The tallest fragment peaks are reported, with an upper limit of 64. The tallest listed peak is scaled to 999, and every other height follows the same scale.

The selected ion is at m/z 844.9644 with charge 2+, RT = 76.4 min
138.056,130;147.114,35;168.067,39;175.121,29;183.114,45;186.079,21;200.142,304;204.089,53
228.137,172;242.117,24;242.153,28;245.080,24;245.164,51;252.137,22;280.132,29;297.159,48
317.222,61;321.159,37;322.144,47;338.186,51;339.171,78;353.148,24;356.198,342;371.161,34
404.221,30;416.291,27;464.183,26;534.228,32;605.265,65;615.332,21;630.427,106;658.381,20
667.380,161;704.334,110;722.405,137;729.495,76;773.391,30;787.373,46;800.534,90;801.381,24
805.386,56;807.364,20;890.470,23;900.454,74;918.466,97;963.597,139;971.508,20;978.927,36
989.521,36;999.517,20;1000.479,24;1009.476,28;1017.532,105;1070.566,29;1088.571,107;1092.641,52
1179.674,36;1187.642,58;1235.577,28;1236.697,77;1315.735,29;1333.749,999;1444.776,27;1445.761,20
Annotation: 147.114 [y1 +K], 317.222 [y3 +AV], 416.291 [y4 +V], 630.427 [y6 +TL], 729.495 [y7 +V], 800.534 [y8 +A], 963.597 [y9 +Y], 1092.641 [y10 +E], 1179.674 [y11 +S], 1236.697 [y12 +G], 1333.749 [y13 +P], 667.380 [y13++], 228.137 [b2 +NL], 356.198 [b3 +Q], 1315.735 [y13-H2O], 1444.776 [y14-NH3], 722.405 [y14-H2O++], 338.186 [b3-H2O], 339.171 [b3-NH3], 200.142 [a2], 242.117 [internal PGS], 242.153 [internal LQ], 371.161 [internal PGSE], 534.228 [internal PGSEY], 605.265 [internal PGSEYA]
Proposed peptides:
#1 NLQPGSEYAVTLVAVK: 0.99
Monoisotopic mass: 1687.9145 Da
Measured neutral mass: 1687.914 Da
Residues the ladder does not order: N1-L2, T11-L12, A14-V15

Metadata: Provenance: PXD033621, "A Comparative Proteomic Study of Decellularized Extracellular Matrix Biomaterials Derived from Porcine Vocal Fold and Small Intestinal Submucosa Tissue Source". Sample source (organism): Sus scrofa. The sample: material: small intestinal submucosa; treatment: decellularized (commercial). Enzyme: trypsin. Run on Orbitrap Fusion.